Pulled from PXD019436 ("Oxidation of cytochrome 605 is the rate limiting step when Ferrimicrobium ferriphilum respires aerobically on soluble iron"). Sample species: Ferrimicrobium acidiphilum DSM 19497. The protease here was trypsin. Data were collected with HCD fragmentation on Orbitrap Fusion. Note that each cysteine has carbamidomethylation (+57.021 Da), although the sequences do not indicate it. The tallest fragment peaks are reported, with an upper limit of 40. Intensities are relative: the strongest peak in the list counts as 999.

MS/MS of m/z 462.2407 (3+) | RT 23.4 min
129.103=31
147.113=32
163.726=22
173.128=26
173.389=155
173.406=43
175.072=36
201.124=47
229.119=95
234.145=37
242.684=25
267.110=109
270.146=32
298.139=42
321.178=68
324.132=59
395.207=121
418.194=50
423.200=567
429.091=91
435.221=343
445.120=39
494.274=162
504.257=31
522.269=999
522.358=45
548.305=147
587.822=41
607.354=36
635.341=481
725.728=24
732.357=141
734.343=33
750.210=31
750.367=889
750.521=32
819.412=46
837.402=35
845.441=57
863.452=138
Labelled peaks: 147.11 (y1 +K), 234.15 (y2 +S), 321.18 (y3 +S), 435.22 (y4 +N), 548.31 (y5 +I), 863.45 (y8 +IDS), 267.11 (b2 +HE), 324.13 (b3 +G), 423.20 (b4 +V), 522.27 (b5 +V), 635.34 (b6 +I), 750.37 (b7 +D), 837.40 (b8 +S), 129.10 (y1-H2O), 418.19 (y4-NH3), 845.44 (y8-H2O), 504.26 (b5-H2O), 732.36 (b7-H2O), 819.41 (b8-H2O), 395.21 (a4), 494.27 (a5), 607.35 (a6), 173.13 (int. SI-CO), 175.07 (int. SS), 201.12 (int. SI), 229.12 (int. ID)
Leading candidate: HEGVVIDSINSSK (99%)
PTMs: none | Elemental formula: C58H97N17O22 | Precursor mass error: +0.6 ppm | Share of listed intensity explained: 88% | Bonds covered: 11 of 12 | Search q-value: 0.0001 | Protein match: FtsX-like permease family protein (FEAC_14960, A0A0D8FUV1) | Taxon: Ferrimicrobium acidiphilum | Observed mass: 1383.700 Da